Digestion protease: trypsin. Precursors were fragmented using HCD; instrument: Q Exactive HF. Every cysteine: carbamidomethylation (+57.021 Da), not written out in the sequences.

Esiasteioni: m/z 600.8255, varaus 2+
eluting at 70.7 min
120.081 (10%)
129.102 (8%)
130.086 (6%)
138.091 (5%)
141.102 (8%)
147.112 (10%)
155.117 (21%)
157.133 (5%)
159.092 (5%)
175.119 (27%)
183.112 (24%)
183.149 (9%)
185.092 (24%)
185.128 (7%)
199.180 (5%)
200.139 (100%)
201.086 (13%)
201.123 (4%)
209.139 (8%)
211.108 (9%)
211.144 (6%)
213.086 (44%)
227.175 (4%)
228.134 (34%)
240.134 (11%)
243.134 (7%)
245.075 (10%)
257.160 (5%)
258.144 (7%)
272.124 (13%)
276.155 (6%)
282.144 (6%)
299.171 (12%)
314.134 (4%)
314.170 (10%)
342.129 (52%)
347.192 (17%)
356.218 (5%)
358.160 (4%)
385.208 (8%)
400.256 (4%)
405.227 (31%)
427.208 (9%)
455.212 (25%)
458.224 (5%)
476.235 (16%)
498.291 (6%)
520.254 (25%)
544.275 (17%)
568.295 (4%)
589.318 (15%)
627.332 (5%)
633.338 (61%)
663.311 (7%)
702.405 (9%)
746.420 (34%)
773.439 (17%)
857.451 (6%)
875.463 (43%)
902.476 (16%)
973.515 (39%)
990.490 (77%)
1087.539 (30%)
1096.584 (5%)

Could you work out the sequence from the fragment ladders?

The precursor ion (m/z 600.8255, charge 2+) has a neutral mass of 1199.636 Da.

y ladder, read from the C-terminal end, beginning with water plus a proton (19.018):
y1 147.112: +128.094 = K
y2 276.155: +129.043 = E
y3 347.192: +71.037 = A
y4 476.235: +129.043 = E
y5 589.318: +113.083 = L/I
y6 702.405: +113.087 = L/I
y7 773.439: +71.034 = A
y8 902.476: +129.037 = E
y9 973.515: +71.039 = A
Last y -> MH+ (whole peptide): 227.13 = possibly A + R, or L/I + N, or Q + V

b series, N-terminal residue first, counted from a proton (1.007):
b2 228.134: +227.127 = possibly A + R, or L/I + N, or Q + V
b3 299.171: +71.037 = A

Sequence with mass gaps: [227.127]AEALLEAEK. Mass does not tell L from I, so L stands for either.

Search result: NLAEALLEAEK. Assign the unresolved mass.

The gap of 227.127 is NL, calculated 227.127.
Total: 1199.640 Da calculated, 1199.636 Da from the precursor.

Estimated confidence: secure, 99%
Fragment annotation: y1-H2O 129.102; y1-NH3 130.086; y1 147.112; a2 200.139; b2-NH3 211.108; b2 228.134; y2-H2O 258.144; internal-AEA 272.124; y2 276.155; b3-NH3 282.144; b3 299.171; internal-LAE 314.170; y3 347.192; internal-LLE 356.218; internal-LAEA 385.208; y4-H2O 458.224; y4 476.235; y5 589.318; y6 702.405; y7 773.439; y8 902.476; y9 973.515